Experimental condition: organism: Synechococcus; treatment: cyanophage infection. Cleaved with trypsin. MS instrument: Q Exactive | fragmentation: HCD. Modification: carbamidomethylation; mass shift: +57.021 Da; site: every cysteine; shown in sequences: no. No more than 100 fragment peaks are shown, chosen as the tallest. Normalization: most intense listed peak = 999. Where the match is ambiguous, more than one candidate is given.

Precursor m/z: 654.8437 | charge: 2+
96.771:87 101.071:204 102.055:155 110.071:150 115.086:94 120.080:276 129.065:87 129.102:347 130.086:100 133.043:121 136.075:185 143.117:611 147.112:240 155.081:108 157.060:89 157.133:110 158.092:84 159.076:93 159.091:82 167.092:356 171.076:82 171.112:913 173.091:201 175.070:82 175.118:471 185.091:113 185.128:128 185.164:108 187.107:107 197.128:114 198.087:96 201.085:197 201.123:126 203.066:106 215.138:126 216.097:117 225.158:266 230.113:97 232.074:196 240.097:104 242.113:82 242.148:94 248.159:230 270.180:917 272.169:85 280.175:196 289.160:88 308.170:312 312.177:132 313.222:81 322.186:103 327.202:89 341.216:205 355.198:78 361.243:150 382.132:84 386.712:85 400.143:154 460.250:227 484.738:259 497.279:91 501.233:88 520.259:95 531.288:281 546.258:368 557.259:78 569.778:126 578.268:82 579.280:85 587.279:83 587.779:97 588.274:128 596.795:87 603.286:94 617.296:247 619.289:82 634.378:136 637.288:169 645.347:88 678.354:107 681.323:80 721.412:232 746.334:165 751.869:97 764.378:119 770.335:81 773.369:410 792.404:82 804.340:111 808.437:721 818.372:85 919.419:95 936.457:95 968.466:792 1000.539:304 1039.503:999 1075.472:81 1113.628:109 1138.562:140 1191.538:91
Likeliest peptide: GVIACSSSSVITK
Certainty: 90%
Other candidates: GIVACSSSSVITK [10%]
These differ by one swap of neighbours.
Calculated mass: 1307.6755 Da | Matched intensity: 31% | Cleavages seen: 8 of 12 | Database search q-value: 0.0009 | Neutral mass: 1307.673 Da | Residues whose order the peaks leave open: G1-I3, S8-V10
What each peak is (top candidate): 129.10 a2, 130.09 y1-NH3, 133.04 immonium C(cam), 147.11 y1, 248.16 y2, 270.18 b3, 313.22 a4, 341.22 b4, 361.24 y3, 484.74 y9²⁺, 520.26 y10²⁺, 588.27 b6, 634.38 y6, 721.41 y7, 808.44 y8, 968.47 y9, 1039.50 y10